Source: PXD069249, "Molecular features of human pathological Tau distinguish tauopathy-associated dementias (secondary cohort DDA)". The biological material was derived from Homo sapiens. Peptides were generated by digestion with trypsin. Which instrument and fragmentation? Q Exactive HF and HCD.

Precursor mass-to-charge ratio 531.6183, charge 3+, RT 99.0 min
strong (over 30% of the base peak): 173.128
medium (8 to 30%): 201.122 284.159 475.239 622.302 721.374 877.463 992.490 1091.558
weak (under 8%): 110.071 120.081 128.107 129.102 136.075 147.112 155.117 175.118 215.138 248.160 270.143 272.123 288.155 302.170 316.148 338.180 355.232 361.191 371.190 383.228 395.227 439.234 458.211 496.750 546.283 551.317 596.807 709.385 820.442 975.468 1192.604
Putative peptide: TVSLTVDGVVFHYR - very high, 99%
Modified residues: none
Chemical formula: C73H113N19O21
Theoretical neutral mass: 1591.8358 Da
Precursor mass error: -1.7 ppm
Share of listed intensity explained: 90%
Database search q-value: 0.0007
Protein match: Versican core protein (VCAN, P13611)
Location: 142-155
Taxon: Homo sapiens
Measured neutral mass: 1591.833 Da
Cleavage: one end was not made by the enzyme
Peak assignments:
m/z 110.07: H immonium
m/z 120.08: F immonium
m/z 136.08: Y immonium
m/z 173.13: a(2)
m/z 175.12: y(1)
m/z 201.12: b(2)
m/z 215.14: internal LT
m/z 270.14: b(3)-H2O
m/z 272.12: internal VDG
m/z 284.16: internal SLT-H2O
m/z 288.16: b(3)
m/z 302.17: internal SLT
m/z 316.15: internal TVD
m/z 338.18: y(2)
m/z 361.19: y(5)^2
m/z 371.19: internal VDGV
m/z 383.23: b(4)-H2O
m/z 439.23: y(7)^2
m/z 458.21: y(3)-NH3
m/z 475.24: y(3)
m/z 496.75: y(8)^2
m/z 546.28: y(9)^2
m/z 596.81: y(10)^2
m/z 622.30: y(4)
m/z 721.37: y(5)
m/z 820.44: y(6)
m/z 877.46: y(7)
m/z 975.47: y(8)-NH3
m/z 992.49: y(8)
m/z 1091.56: y(9)
m/z 1192.60: y(10)